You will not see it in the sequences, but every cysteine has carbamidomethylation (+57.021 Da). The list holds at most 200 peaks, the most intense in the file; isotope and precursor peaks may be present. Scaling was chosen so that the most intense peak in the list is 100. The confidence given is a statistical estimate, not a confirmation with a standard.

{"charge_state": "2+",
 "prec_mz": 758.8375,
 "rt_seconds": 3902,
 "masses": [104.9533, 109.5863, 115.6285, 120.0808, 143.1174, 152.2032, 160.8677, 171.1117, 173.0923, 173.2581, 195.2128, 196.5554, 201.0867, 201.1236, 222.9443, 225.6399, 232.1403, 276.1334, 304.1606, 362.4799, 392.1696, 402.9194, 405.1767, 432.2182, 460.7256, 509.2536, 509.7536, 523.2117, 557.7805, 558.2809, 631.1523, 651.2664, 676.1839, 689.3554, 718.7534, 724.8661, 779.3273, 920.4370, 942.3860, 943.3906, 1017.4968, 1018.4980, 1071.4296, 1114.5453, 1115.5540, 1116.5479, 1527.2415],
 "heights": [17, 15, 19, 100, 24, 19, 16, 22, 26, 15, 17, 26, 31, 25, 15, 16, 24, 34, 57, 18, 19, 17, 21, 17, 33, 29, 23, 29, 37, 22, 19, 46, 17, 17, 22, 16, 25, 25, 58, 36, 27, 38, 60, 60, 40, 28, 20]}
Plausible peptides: {"AVFQEYQQMCGR": 0.99}
PTMs: only the fixed ones | Formula: C64H97N19O20S2 | Theoretical neutral mass: 1515.6599 Da | Error: +0.4 ppm | Intensity explained: 35% | Backbone bonds with an ion: 8 of 11 | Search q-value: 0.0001 | Organism: Sparus aurata | Precursor neutral mass: 1515.660 Da | Order taken from the database: A1-V2, F3-Q4, G11-R12
Fragment ions: 120.0808 = imm. F, 143.1174 = a2, 171.1117 = b2, 232.1403 = y2, 392.1696 = y3, 405.1767 = internal-FQE, 523.2117 = y4, 651.2664 = y5, 779.3273 = y6, 942.3860 = y7, 943.3906 = y7+i, 1071.4296 = y8

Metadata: The sample was obtained from Sparus aurata. Experimental condition: material: liver; trial: net handling; time: 45 days. Enzyme: trypsin. MS/MS acquired on Q Exactive.